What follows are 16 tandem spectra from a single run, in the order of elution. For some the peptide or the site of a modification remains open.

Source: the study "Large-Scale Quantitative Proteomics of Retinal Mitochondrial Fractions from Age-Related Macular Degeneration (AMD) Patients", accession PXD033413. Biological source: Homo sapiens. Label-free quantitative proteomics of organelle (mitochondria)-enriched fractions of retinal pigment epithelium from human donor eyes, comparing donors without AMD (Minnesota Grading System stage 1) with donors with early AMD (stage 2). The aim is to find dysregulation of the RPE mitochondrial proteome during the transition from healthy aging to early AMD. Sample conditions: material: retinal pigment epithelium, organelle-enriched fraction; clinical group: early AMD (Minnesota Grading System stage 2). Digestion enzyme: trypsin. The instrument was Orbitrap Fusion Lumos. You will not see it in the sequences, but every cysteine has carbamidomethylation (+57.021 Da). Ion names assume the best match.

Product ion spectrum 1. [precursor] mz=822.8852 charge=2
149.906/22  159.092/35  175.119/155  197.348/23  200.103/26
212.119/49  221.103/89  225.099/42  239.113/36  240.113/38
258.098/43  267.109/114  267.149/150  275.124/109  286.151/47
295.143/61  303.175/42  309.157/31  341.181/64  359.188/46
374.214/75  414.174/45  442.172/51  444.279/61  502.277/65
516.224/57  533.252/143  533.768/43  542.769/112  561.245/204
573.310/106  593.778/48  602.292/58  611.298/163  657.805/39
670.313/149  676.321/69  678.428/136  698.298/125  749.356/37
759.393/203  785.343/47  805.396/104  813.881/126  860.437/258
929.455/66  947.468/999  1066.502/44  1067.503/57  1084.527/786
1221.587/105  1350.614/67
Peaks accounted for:
175.119 → y1 +R
303.175 → y2 +Q
374.214 → y3 +A
502.277 → y4 +Q
573.310 → y5 +A
759.393 → y6 +W
860.437 → y7 +T
947.468 → y8 +S
1084.527 → y9 +H
542.769 → y9^2
1221.587 → y10 +H
611.298 → y10^2
1350.614 → y11 +E
749.356 → y12^2 +F
295.143 → b2 +FF
561.245 → b4 +EH
698.298 → b5 +H
785.343 → b6 +S
286.151 → y2-17
929.455 → y8-18
1067.503 → y9-17
533.768 → y9-18^2
602.292 → y10-18^2
267.149 → a2
533.252 → a4
670.313 → a5
813.881 → p-18^2
200.103 → internal AQ
225.099 → internal HS
239.113 → internal EH-28
267.109 → internal EH
275.124 → internal HH
414.174 → internal FEH
159.092 → imm. W
Suggested sequence: FFEHHSTWAQAQR, 0.99
Calculated mass: 1643.7593 Da | Taxon: Homo sapiens

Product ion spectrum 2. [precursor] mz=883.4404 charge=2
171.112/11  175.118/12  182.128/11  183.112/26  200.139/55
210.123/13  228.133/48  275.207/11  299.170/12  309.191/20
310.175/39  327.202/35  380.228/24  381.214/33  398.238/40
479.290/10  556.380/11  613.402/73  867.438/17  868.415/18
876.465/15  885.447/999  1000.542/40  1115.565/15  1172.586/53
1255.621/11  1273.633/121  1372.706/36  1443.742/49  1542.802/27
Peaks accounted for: no assignments
Suggested sequence: unknown

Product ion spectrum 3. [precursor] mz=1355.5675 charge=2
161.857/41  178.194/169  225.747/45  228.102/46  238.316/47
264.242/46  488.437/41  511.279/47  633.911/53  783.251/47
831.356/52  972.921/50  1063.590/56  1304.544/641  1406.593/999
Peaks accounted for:
1406.593 → y12
1304.544 → b12
Suggested sequence: HSDDNGQNHLEGQMNFNADSSQHK, 0.60

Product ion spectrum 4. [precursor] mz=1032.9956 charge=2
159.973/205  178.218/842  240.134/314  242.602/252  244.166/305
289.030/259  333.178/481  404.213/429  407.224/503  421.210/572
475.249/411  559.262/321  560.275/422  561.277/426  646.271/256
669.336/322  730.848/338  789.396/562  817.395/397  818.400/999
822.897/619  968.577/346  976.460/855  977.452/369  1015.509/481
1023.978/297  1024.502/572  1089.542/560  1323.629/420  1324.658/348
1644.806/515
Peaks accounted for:
333.178 → y3 +GEK
404.213 → y4 +A
475.249 → y5 +A
1323.629 → y13
730.848 → y14^2 +H
1644.806 → y16 +PS
822.897 → y16^2
421.210 → b3 +EKY
976.460 → b8
1089.542 → b9 +I
240.134 → b2-18
1023.978 → p-18^2
1024.502 → p-17^2
669.336 → internal PSHSFI
Suggested sequence: EKYPSHSFIGEESVAAGEK, 0.90
Calculated mass: 2063.9800 Da | Taxon: Homo sapiens

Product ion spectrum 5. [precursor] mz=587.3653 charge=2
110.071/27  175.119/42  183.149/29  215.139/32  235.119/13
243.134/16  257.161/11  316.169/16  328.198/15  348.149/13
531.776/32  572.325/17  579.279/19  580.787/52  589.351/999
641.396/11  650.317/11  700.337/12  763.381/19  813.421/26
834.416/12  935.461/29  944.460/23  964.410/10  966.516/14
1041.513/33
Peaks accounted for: no assignments
Suggested sequence: no confident match

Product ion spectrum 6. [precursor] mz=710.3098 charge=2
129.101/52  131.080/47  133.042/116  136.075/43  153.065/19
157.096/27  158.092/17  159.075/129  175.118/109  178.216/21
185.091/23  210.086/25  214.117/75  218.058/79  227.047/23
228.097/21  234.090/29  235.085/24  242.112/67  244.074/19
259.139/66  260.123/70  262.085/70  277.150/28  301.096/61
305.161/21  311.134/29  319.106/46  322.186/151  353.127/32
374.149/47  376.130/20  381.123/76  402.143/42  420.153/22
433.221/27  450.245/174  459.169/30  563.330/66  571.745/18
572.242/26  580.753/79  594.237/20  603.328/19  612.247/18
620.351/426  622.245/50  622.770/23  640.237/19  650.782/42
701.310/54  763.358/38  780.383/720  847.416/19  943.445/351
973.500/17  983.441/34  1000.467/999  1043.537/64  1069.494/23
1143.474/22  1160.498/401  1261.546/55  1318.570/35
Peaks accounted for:
175.118 → y1 +R
322.186 → y2 +F
450.245 → y3 +Q
563.330 → y4 +L
620.351 → y5 +G
780.383 → y6 +C
943.445 → y7 +Y
1000.467 → y8 +G
1160.498 → y9 +C
580.753 → y9^2
1261.546 → y10 +T
1318.570 → y11 +G
159.075 → b2 +TG
260.123 → b3 +T
420.153 → b4 +C
640.237 → b6 +GY
158.092 → y1-17
305.161 → y2-17
433.221 → y3-17
603.328 → y5-17
763.358 → y6-17
983.441 → y8-17
1143.474 → y9-17
572.242 → y9-17^2
650.782 → y11-18^2
242.112 → b3-18
402.143 → b4-18
459.169 → b5-18
131.080 → a2
612.247 → a6
701.310 → p-18^2
218.058 → internal CG
234.090 → internal TC-28
244.074 → internal TC-18
262.085 → internal TC
301.096 → internal GTC-18
319.106 → internal GTC
376.130 → internal GTCG
381.123 → internal CGY
133.042 → imm. C(cam)
136.075 → imm. Y
Suggested sequence: TGTCGYCGLQFR, 0.99
Calculated mass: 1418.6071 Da | Taxon: Homo sapiens

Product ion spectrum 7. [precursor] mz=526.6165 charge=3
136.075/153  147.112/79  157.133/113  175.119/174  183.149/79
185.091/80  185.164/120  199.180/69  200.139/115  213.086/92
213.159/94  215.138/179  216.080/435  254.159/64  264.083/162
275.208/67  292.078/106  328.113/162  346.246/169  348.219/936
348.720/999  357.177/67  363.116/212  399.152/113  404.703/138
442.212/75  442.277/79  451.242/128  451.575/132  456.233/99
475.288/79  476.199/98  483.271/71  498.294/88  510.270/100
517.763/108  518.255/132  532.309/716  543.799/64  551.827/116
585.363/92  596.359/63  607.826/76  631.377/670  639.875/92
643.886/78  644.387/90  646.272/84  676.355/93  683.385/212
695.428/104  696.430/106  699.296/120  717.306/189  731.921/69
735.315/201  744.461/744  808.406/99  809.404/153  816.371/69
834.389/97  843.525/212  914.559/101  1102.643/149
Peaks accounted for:
147.112 → y1 +K
275.208 → y2 +K
346.246 → y3 +A
475.288 → y4 +E
532.309 → y5 +G
631.377 → y6 +V
744.461 → y7 +L
843.525 → y8 +V
914.559 → y9 +A
1102.643 → y11 +ST
551.827 → y11^2
643.886 → y13^2 +AL
292.078 → b2 +CM
363.116 → b3 +A
476.199 → b4 +L
735.315 → b7 +STA
834.389 → b8 +V
646.272 → b6-18
717.306 → b7-18
816.371 → b8-18
264.083 → a2
357.177 → internal VGEA
644.387 → y13^2 iso1
Suggested sequence: CMALSTAVLVGEAKK, 0.99
Calculated mass: 1576.8317 Da | Taxon: Homo sapiens

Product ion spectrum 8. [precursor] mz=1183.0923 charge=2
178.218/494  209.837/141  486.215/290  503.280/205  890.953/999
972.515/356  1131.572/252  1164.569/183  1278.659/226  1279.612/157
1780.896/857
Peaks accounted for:
503.280 → y5
1131.572 → y11
1780.896 → y18
890.953 → y18^2
486.215 → b4
Suggested sequence: EDIQVPPGNGNIGNMQVVAVEGK, 0.60

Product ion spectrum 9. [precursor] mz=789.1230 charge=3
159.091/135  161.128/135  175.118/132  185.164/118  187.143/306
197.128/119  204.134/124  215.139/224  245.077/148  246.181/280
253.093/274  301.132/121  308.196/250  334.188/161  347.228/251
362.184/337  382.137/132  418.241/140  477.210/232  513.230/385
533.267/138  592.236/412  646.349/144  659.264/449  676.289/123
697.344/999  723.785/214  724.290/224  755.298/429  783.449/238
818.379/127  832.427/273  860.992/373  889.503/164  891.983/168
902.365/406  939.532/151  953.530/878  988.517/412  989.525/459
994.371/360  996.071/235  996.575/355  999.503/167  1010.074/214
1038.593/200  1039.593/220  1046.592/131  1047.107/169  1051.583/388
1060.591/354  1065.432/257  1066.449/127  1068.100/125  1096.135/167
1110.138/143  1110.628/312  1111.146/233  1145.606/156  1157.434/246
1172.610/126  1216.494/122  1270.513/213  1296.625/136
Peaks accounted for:
246.181 → y2 +VK
347.228 → y3 +T
1172.610 → y11
891.983 → y16^2
215.139 → b2 +TI
860.992 → b15^2
889.503 → b16^2 +G
953.530 → b17^2 +Q
1010.074 → b18^2 +I
1060.591 → b19^2 +T
1110.138 → b20^2 +V
197.128 → b2-18
1051.583 → b19-18^2
187.143 → a2
783.449 → p-17^3
Suggested sequence: TIVIRPPFLRPEVSDGQITVK, 0.90
Calculated mass: 2364.3529 Da | Taxon: Homo sapiens

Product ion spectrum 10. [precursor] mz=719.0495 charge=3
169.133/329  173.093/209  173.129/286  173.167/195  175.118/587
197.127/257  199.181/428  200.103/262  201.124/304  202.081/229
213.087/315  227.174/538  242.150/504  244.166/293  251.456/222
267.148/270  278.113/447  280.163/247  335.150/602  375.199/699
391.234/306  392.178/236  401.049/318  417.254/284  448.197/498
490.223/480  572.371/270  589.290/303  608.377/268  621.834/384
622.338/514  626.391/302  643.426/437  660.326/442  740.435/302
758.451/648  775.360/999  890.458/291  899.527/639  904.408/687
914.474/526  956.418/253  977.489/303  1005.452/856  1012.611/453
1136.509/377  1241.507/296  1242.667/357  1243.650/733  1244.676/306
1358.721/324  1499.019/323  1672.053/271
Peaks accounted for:
417.254 → y3 +NRK
643.426 → y5 +LI
758.451 → y6 +D
1242.667 → y10
621.834 → y10^2
391.234 → b3 +KYV
740.435 → y6-18
622.338 → y10^2 iso1
Suggested sequence: KYVFFLDPCNLDLINRK, 0.90
Calculated mass: 2154.1296 Da | Taxon: Homo sapiens
Further peaks fit a co-eluting peptide: ILLQGTPVAQMTEDAVDAER (3+), giving y1 175.118, b2 227.174, y3 375.199, y4 490.223, y5 589.290, b6 626.391, y6 660.326, y7 775.360, y9 1005.452

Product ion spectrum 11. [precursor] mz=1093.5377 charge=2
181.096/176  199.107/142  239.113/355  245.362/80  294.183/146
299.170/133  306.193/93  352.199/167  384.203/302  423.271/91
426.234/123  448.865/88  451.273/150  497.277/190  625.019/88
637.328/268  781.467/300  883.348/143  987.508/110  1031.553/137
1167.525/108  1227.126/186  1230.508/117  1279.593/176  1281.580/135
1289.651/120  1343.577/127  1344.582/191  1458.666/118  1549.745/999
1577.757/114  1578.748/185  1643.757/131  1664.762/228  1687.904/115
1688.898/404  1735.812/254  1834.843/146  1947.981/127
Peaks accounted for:
1031.553 → y8
1289.651 → y10 +EE
1549.745 → y12 +PY
1664.762 → y13 +D
1735.812 → y14 +A
1834.843 → y15 +V
1947.981 → y16 +L
239.113 → b2 +HT
352.199 → b3 +L
451.273 → b4 +V
637.328 → b6 +AD
423.271 → a4
Suggested sequence: HTLVADPYEEAWNQMLLR, 0.90
Calculated mass: 2185.0626 Da | Taxon: Homo sapiens

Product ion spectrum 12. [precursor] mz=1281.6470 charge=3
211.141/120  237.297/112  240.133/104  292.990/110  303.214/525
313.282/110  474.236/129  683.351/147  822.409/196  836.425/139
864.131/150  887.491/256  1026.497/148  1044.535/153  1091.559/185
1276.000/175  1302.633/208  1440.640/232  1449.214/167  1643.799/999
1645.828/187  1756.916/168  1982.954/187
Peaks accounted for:
303.214 → y2 +KR
887.491 → y8
1302.633 → y12
1643.799 → y15 +PLM
822.409 → y15^2
1756.916 → y16 +I
1449.214 → y26^2
240.133 → b2-17
1091.559 → b19-18^2
Suggested sequence: QKTENVFVDEPLIHATTYIPLMDNADSSPVVDKR, 0.60

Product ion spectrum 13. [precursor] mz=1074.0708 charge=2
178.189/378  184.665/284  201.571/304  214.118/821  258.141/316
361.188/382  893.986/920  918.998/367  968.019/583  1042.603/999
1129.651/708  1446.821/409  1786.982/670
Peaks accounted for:
1042.603 → y9
1129.651 → y10 +S
1446.821 → y13 +GFL
1786.982 → y16 +PEN
893.986 → y16^2
214.118 → b2 +VN
361.188 → b3 +F
258.141 → y2-18
Suggested sequence: VNFPENGFLSPDKLSLLEK, 0.90
Calculated mass: 2146.1310 Da | Taxon: Homo sapiens

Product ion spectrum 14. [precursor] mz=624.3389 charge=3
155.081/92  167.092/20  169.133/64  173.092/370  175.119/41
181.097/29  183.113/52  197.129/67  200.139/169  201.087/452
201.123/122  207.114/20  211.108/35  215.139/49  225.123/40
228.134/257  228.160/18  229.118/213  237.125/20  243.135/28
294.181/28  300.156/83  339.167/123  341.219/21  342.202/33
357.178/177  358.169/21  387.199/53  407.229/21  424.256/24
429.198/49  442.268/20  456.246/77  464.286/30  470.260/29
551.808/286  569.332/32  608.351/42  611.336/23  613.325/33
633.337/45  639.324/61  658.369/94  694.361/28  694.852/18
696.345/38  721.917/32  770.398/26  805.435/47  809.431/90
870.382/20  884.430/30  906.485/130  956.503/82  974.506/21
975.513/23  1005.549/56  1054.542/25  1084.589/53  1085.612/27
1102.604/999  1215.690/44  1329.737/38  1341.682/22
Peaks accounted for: no assignments
Suggested sequence: not identified

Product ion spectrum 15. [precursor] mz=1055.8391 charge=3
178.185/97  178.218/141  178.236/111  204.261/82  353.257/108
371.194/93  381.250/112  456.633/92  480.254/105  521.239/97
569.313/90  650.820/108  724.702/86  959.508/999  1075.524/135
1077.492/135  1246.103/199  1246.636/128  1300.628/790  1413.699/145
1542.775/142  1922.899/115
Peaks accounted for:
959.508 → y7
480.254 → y7^2
1300.628 → y10 +PED
650.820 → y10^2
1413.699 → y11 +L
1542.775 → y12 +E
371.194 → b4-18
569.313 → internal PMLAGV
Suggested sequence: LSSTADTPMLAGVSEYELPEDPKWEFPR, 0.60

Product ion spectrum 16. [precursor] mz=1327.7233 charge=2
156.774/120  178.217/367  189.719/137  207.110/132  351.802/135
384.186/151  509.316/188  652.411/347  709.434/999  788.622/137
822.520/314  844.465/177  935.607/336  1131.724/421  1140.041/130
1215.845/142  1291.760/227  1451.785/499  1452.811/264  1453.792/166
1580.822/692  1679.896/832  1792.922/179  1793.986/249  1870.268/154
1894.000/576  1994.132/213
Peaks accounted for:
652.411 → y6
709.434 → y7 +G
822.520 → y8 +L
935.607 → y9 +L
1131.724 → y11 +PV
1291.760 → y12 +C
1451.785 → y13 +C
1580.822 → y14 +E
1679.896 → y15 +V
844.465 → b9-18
207.110 → a2
Suggested sequence: FSSAVGLVTIVECCPVLLGPPLLGR, 0.90
Calculated mass: 2653.4336 Da | Taxon: Homo sapiens